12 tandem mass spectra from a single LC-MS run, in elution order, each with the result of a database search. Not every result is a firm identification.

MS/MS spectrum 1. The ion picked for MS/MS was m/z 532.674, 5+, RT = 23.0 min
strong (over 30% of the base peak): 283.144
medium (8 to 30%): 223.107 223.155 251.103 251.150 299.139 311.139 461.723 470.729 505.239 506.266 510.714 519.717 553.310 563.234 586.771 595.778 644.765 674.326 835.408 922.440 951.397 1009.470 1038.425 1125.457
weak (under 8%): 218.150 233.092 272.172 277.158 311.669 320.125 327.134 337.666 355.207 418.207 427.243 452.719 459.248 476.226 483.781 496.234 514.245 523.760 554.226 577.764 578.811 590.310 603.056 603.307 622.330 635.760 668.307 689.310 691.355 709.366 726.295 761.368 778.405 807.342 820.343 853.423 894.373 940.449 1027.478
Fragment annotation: a2 at 223.155, b2 at 251.150, y10^2+ at 506.266, y12^2+ at 590.310, b12-NH3^2+ at 668.307
Shortlist:
- HLPGS(+79.97)PSIRTPEKPAPGSATGKHEK: tentative
- HLPGSPSIRT(+79.97)PEKPAPGSATGKHEK: speculative
- HLPGSPS(+79.97)IRTPEKPAPGSATGKHEK: speculative

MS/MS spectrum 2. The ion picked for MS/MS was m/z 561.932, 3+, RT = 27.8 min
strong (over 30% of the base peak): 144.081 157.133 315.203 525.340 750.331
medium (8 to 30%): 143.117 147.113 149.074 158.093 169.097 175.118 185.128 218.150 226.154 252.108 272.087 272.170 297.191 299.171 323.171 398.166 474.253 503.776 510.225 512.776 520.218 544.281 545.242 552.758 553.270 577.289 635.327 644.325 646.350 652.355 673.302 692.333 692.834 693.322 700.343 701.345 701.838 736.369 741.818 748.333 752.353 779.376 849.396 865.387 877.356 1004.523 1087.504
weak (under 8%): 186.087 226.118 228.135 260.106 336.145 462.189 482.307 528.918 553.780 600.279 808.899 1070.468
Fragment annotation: y1 at 147.113, a2 at 157.133, internal-NA-CO at 158.093, internal-PA at 169.097, b2 at 185.128, internal-NA at 186.087, y2 at 218.150, internal-PK at 226.154, internal-LN at 228.135, y3-H2O at 297.191, b3 at 299.171, y3 at 315.203, y5 at 525.340, y10-H3PO4^2+ at 544.281, y12-H3PO4^2+ at 644.325, y6 at 692.333, y13-H3PO4^2+ at 701.345, y13-NH3^2+ at 741.818, y13^2+ at 750.331, y7 at 779.376, y9 at 1004.523
Shortlist:
- ALNAET(+79.97)PKSS(+79.97)PLPAK: good
- ALNAET(+79.97)PKS(+79.97)SPLPAK: speculative
Modified residues: phosphorylation on T6 and phosphorylation on S10
Organism: Mus musculus
Stretches of unproven order: A1-L2, A4-T6, P7-K8, P11-L12

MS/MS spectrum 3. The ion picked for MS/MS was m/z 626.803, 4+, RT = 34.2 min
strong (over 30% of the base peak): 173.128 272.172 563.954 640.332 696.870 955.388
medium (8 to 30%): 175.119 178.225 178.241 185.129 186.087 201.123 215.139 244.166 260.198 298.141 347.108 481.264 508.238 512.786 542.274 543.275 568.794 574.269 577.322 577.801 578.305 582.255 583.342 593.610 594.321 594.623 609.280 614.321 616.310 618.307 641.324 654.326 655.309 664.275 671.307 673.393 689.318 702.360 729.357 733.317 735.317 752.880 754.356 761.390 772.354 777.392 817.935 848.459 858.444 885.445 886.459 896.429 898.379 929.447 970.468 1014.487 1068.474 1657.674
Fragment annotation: y1 at 175.119, y9^2+ at 512.786, b5 at 542.274, y12-H3PO4^2+ at 640.332, b6 at 671.307, y12^2+ at 689.318, y13-H3PO4^2+ at 696.870, b7-H2O at 754.356, y14-H3PO4^2+ at 761.390, b7 at 772.354, y15-H3PO4^2+ at 817.935, b8 at 885.445, b9 at 1014.487
Shortlist:
- RQEGAETLELS(+79.97)ADGRPVTTHTR: tentative
- RQEGAETLELSADGRPVTT(+79.97)HTR: speculative
- RQEGAETLELSADGRPVT(+79.97)THTR: speculative
- RQEGAETLELSADGRPVTTHT(+79.97)R: speculative
Organism: Mus musculus

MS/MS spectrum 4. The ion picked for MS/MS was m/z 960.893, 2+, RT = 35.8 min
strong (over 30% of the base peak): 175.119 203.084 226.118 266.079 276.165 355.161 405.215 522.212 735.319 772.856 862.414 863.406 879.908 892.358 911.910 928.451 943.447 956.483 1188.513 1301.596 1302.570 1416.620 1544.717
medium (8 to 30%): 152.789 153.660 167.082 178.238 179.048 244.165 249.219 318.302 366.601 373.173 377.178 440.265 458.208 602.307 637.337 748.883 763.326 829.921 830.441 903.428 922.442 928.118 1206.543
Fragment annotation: y1 at 175.119, y2 at 276.165, y3 at 405.215, b4-CH4SO at 458.208, b4 at 522.212, y6 at 763.326, y13-H3PO4^2+ at 772.856, y7 at 892.358, precursor-H3PO4^2+ at 911.910, y10-H3PO4 at 1188.513, y11-H3PO4 at 1301.596, y12-H3PO4 at 1416.620, y13-H3PO4 at 1544.717
Shortlist:
- M(+15.99)MKDIS(+79.97)NLEENDETR: tentative
- MM(+15.99)KDIS(+79.97)NLEENDETR: tentative
Organism: Mus musculus

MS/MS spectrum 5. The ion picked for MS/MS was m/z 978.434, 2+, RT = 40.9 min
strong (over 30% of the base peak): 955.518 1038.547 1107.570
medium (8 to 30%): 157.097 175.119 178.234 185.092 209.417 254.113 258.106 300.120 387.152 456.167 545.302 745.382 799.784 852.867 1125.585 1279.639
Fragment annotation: a2 at 157.097, y1 at 175.119, b2 at 185.092, b3-H2O at 254.113, internal-EQ at 258.106, internal-PSD at 300.120, b4 at 387.152, b5-H2O at 456.167, y4 at 545.302, y6 at 745.382, y8 at 955.518, y9-H3PO4 at 1038.547, y10-H3PO4 at 1125.585
Shortlist:
- SPSDSSTAST(+79.97)PIAEQIER: fair
- SPSDSSTAS(+79.97)TPIAEQIER: speculative
Organism: Mus musculus

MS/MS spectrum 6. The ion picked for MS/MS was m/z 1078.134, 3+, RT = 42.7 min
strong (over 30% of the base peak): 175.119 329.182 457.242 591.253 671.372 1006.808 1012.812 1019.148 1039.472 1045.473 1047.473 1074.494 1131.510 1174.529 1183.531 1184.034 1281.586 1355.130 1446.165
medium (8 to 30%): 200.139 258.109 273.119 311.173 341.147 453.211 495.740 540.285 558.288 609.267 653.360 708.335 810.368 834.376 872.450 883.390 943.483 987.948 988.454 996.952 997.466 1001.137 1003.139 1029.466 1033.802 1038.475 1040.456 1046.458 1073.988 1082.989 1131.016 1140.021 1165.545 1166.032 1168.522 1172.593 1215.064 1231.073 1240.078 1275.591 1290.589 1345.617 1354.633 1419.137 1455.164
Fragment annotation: y1 at 175.119, b2 at 200.139, internal-AEG at 258.109, y2-NH3 at 273.119, b3-H2O at 311.173, b3 at 329.182, y3 at 453.211, b5 at 457.242, b6-H2O at 540.285, b6 at 558.288, y5-H3PO4 at 609.267, b7-H2O at 653.360, b7 at 671.372, y6-H3PO4 at 708.335, b9 at 872.450, b10 at 943.483, precursor-H3PO4^3+ at 1045.473, b13 at 1172.593
Shortlist:
- KAEGATLSNATGAVESTSQAGDRGS(+79.97)VSS(+79.97)YDR: speculative
- KAEGATLSNATGAVESTSQAGDRGS(+79.97)VS(+79.97)SYDR: speculative
- KAEGATLSNATGAVESTS(+79.97)QAGDRGSVSS(+79.97)YDR: speculative
- KAEGATLSNATGAVES(+79.97)TSQAGDRGSVSS(+79.97)YDR: speculative

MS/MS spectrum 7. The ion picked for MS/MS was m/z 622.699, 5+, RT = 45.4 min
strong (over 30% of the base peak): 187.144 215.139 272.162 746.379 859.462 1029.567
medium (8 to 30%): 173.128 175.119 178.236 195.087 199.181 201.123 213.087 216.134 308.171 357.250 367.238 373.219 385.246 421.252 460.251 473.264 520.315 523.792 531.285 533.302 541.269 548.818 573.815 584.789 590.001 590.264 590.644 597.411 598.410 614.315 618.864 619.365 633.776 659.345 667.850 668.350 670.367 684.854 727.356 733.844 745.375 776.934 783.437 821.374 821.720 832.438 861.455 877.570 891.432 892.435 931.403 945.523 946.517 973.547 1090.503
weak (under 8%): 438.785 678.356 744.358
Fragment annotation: y1 at 175.119, b2 at 195.087, b3 at 308.171, b4 at 421.252, y5 at 533.302, y10^2+ at 548.818, y6 at 670.367, y7 at 783.437, b8 at 931.403
Shortlist:
- GHLLLDS(+79.97)DERPSPEEEEGKQIHTGSLR: tentative
- GHLLLDSDERPS(+79.97)PEEEEGKQIHTGSLR: tentative
Organism: Mus musculus
Probably co-isolated: TLGIISQASTPR [z=2] - b2 at 215.139, b3 at 272.162, y3 at 373.219, b4 at 385.246, y4 at 460.251, y5 at 531.285, y6 at 659.345, y7 at 746.379, y8 at 859.462, y10 at 1029.567

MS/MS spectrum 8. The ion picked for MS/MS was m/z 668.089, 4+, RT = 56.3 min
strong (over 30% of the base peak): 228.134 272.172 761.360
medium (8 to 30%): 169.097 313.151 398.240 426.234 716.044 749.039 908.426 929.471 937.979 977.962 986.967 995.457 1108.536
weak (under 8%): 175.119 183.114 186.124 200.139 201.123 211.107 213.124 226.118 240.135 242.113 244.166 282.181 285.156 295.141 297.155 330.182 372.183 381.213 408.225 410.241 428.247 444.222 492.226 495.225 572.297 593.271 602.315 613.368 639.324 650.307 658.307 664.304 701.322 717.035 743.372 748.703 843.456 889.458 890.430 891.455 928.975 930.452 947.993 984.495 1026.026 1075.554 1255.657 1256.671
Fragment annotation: y1 at 175.119, internal-GPA at 226.118, b3 at 242.113, y2 at 272.172, internal-PAL at 282.181, a4 at 285.156, b4-H2O at 295.141, b4 at 313.151, a5 at 398.240, b5-H2O at 408.225, b5 at 426.234, y20^3+ at 748.703, y11 at 1255.657
Shortlist:
- SGPALPPEGTLARS(+79.97)PSIDSIQKDPR: fair
- SGPALPPEGT(+79.97)LARSPSIDSIQKDPR: speculative
- SGPALPPEGTLARSPS(+79.97)IDSIQKDPR: speculative
Organism: Mus musculus

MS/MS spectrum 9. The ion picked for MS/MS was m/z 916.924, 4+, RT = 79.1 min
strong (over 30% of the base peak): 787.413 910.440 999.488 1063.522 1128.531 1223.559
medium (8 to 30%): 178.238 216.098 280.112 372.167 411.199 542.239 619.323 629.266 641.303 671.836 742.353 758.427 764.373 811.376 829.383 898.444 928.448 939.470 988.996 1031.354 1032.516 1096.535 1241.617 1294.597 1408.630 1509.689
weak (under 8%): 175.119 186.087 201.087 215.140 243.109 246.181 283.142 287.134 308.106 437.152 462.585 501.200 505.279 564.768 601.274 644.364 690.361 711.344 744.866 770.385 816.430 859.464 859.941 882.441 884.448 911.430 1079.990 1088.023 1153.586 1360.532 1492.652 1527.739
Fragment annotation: y1 at 175.119, y11^2+ at 644.364, y13^2+ at 758.427, y15^2+ at 859.464, y16^2+ at 939.470, y17^2+ at 988.996, b9 at 1031.354, y18^2+ at 1032.516, y19-NH3^2+ at 1088.023, y19^2+ at 1096.535, b12 at 1360.532
Shortlist:
- RGS(+79.97)DASDFDISEIQSVC(+57.02)SDVETVPQTHRPVPR: tentative
- RGSDAS(+79.97)DFDISEIQSVC(+57.02)SDVETVPQTHRPVPR: speculative
Organism: Mus musculus
Probably co-isolated: AYHEQLSVAEITNAC(+57.02)FEPANQMVK [z=3] - y2 at 246.181, b3 at 372.167, y4 at 505.279, y5 at 619.323, b5 at 629.266, y6 at 690.361, b6 at 742.353, y7 at 787.413, b7 at 829.383, b8 at 928.448, b9 at 999.488, y9 at 1063.522, b10 at 1128.531, y10 at 1223.559, b11 at 1241.617, y11 at 1294.597, y12 at 1408.630, y13 at 1509.689, b14 at 1527.739

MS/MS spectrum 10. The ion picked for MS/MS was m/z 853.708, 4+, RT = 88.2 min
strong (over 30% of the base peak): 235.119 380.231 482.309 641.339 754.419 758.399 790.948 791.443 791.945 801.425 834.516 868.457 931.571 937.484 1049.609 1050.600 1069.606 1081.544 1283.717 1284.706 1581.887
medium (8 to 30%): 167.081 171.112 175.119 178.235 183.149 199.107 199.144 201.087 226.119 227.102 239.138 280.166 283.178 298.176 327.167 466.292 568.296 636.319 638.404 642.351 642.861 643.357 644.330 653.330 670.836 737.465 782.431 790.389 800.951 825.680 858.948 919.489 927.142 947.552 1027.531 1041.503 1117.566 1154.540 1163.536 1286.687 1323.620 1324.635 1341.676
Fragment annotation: b10-H3PO4^2+ at 568.296, y6 at 638.404, b5 at 641.339, b6 at 754.419, y15-NH3^2+ at 782.431, y15^2+ at 790.948, b7 at 868.457, b8-H3PO4 at 937.484, y10 at 1049.609, y12 at 1283.717
Shortlist:
- NIRQEINS(+79.97)PTSTVVVIPSIPHPSLNHGLLAK: good
Modified residues: phosphorylation on S8
Organism: Mus musculus
Stretches of unproven order: N1-E5, S8-I16, P17-I19, P20-H21, P22-N25, H26-K31

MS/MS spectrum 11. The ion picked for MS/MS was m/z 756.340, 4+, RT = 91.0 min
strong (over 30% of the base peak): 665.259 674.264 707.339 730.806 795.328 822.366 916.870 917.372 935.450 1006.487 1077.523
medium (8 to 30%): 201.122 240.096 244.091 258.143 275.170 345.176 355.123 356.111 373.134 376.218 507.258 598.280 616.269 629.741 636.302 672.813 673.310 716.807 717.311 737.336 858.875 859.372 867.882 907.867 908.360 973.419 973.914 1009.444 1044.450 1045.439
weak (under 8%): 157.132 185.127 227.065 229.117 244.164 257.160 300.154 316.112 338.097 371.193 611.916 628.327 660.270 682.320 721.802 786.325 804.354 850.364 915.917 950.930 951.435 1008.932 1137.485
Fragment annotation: internal-AI-CO at 157.132, internal-AI at 185.127, internal-DL-CO at 201.122, internal-DL at 229.117, internal-QD at 244.091, y2-H2O at 257.160, y2-NH3 at 258.143, y2 at 275.170, internal-DLA at 300.154, internal-DAE at 316.112, b3 at 345.176, internal-EQD-H2O at 355.123, internal-IEQ at 371.193, internal-EQD at 373.134, y3 at 376.218, y4 at 507.258, b6-H3PO4 at 598.280, b12-H2O^2+ at 629.741, y5 at 636.302, b13-H2O^2+ at 665.259, b13^2+ at 674.264, y6 at 707.339, b14-H2O^2+ at 721.802, b14^2+ at 730.806, b15-H2O^2+ at 786.325, b15^2+ at 795.328, y7-H2O at 804.354, y7 at 822.366, b17-H3PO4^2+ at 867.882, b17-H2O^2+ at 907.867, b17-NH3^2+ at 908.360, b17^2+ at 916.870, b17^2+ M+1 at 917.372, y8 at 935.450, b18^2+ at 973.419, b18^2+ M+1 at 973.914, y9 at 1006.487, b19^2+ at 1008.932, b20^2+ at 1044.450, y10 at 1077.523
Shortlist:
- KSEPSS(+79.97)PDHGSSAIEQDLAALDAEMTQK: tentative
- KSEPS(+79.97)SPDHGSSAIEQDLAALDAEMTQK: speculative
- KSEPSSPDHGS(+79.97)SAIEQDLAALDAEMTQK: speculative

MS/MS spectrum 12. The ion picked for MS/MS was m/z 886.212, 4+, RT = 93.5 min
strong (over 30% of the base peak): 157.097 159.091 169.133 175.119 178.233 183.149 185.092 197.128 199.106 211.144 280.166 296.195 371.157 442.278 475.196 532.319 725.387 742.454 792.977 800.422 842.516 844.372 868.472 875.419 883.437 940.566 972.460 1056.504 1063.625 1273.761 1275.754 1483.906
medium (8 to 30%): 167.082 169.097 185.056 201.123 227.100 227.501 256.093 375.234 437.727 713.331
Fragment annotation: internal-AP at 169.097, internal-PV-CO at 169.133, y1 at 175.119, internal-PI-CO at 183.149, b2-H2O at 185.056, internal-PV at 197.128, internal-TP at 199.106, internal-SL at 201.123, internal-PI at 211.144, internal-EP at 227.100, b3-H2O at 256.093, internal-PVV at 296.195, internal-PASD at 371.157, y4 at 442.278, internal-PS(+79.97)PI at 475.196, y10^2+ at 532.319, y7 at 725.387, y14^2+ at 742.454, y15^2+ at 792.977, y16^2+ at 842.516, y18^2+ at 940.566, y10 at 1063.625, y12 at 1273.761, y14 at 1483.906
Shortlist:
- DSAAPS(+79.97)PIPASDSLSADPVVTPLPLPLKPGEPGLR: tentative
- DS(+79.97)AAPSPIPASDSLSADPVVTPLPLPLKPGEPGLR: speculative
- DSAAPSPIPASDSLS(+79.97)ADPVVTPLPLPLKPGEPGLR: speculative
- DSAAPSPIPASDS(+79.97)LSADPVVTPLPLPLKPGEPGLR: speculative

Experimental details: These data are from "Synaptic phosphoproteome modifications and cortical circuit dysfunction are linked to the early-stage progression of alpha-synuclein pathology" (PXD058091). Sample origin: Mus musculus. Recorded for this sample: strain: C57; material: sensorimotor cortex homogenate; treatment: alpha-synuclein preformed fibrils; time: 3 months post-injection; extract: phosphopeptide enrichment (PolyMAC). The protease used was trypsin. MS instrument: Orbitrap Fusion Lumos | fragmentation: HCD.